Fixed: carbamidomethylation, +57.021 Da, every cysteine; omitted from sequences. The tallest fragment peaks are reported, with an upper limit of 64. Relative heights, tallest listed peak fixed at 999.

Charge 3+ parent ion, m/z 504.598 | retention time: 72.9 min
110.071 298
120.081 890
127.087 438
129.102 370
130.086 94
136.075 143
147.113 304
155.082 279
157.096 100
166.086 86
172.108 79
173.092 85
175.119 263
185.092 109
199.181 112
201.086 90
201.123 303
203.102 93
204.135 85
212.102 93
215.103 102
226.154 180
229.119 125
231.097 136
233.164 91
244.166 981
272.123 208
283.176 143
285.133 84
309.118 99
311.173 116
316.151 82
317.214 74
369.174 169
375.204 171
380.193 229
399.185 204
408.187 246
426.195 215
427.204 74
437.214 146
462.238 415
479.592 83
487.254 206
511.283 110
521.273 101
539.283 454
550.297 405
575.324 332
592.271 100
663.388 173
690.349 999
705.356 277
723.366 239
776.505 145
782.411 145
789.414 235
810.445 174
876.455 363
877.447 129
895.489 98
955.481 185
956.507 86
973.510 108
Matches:
  GPGVDLPSVDLSMPK [very strong, 99%]
PTMs: none | Chemical formula: C66H110N16O22S | Theoretical neutral mass: 1510.7701 Da | Bonds covered: 13 of 14 | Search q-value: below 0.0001 | Source protein: AHNAK nucleoprotein (Ahnak, E9Q616) | Protein positions: 5062-5076 | Protein's organism: Mus musculus | Neutral mass: 1510.772 Da
Explained peaks: 127.087 [a2], 129.102 [y1-18], 130.086 [y1-17], 147.113 [y1], 155.082 [b2], 157.096 [internal-GV], 185.092 [internal-PS], 201.123 [internal-LS], 212.102 [b3], 215.103 [internal-VD], 226.154 [y2-18], 229.119 [internal-DL], 244.166 [y2], 272.123 [internal-GVD], 283.176 [a4], 311.173 [b4], 316.151 [internal-DLS], 369.174 [internal-PGVD], 375.204 [y3], 399.185 [internal-PSVD], 408.187 [b5-18], 426.195 [b5], 462.238 [y4], 487.254 [y9^2], 521.273 [b6-18], 539.283 [b6], 575.324 [y5], 690.349 [y6], 705.356 [b8-18], 723.366 [b8], 789.414 [y7], 876.455 [y8], 955.481 [y9-18], 973.510 [y9]

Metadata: The analysed material came from Mus musculus. Sample conditions: material: primary myoblasts; genotype: floxed control (Tnf flox); time: 2 days differentiation; extract: nuclear protein fraction. Proteins were cut into peptides with trypsin. Spectra from Orbitrap Exploris 480, fragmentation method HCD.